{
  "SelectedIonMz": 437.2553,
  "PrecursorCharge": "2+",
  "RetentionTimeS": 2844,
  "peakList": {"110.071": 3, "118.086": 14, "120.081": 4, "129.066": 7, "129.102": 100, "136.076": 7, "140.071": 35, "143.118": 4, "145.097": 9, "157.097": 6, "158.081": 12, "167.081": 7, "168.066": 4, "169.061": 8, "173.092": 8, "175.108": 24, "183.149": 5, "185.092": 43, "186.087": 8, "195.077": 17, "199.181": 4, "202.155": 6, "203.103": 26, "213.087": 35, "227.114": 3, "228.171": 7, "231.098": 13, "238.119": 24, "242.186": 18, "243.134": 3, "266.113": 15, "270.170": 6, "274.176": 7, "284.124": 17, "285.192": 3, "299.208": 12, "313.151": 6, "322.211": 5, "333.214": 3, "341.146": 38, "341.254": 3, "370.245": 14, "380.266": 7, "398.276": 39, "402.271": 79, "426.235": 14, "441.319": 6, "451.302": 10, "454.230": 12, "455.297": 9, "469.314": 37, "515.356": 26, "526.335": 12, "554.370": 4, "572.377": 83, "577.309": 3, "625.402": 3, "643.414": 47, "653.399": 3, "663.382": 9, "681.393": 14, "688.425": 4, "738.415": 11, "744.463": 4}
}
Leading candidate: ETAGLKVGV
Conf.: very strong, 99%
Other contenders: nothing close
PTMs: none
Molecular formula: C38H68N10O13
Calculated monoisotopic mass: 872.4967 Da
Precursor mass error: -0.8 ppm
Taxon: Homo sapiens
Measured neutral mass: 872.496 Da
Order not shown by the fragments: none
Assigned peaks: 118.09 [y(1)]; 175.11 [y(2)]; 274.18 [y(3)]; 402.27 [y(4)]; 515.36 [y(5)]; 572.38 [y(6)]; 643.41 [y(7)]; 322.21 [y(7)++]; 744.46 [y(8)]; 231.10 [b(2)]; 157.10 [y(2)-H2O]; 213.09 [b(2)-H2O]; 284.12 [b(3)-H2O]; 341.15 [b(4)-H2O]; 454.23 [b(5)-H2O]; 681.39 [b(7)-H2O]; 738.42 [b(8)-H2O]; 203.10 [a(2)]; 129.07 [AG internal]; 145.10 [TA-CO internal]; 173.09 [TA internal]; 228.17 [KV internal]; 242.19 [LK internal]; 285.19 [KVG internal]; 299.21 [GLK internal]; 341.25 [LKV internal]; 370.25 [AGLK internal]; 398.28 [GLKV internal]

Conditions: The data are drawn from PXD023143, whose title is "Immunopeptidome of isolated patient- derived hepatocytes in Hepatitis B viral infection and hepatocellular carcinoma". The biological material was derived from Homo sapiens. Sample conditions: extract: HLA-I bound peptides (immunoprecipitation). Digestion protocol: none (no protease). Which instrument and fragmentation? Orbitrap Fusion Lumos and HCD.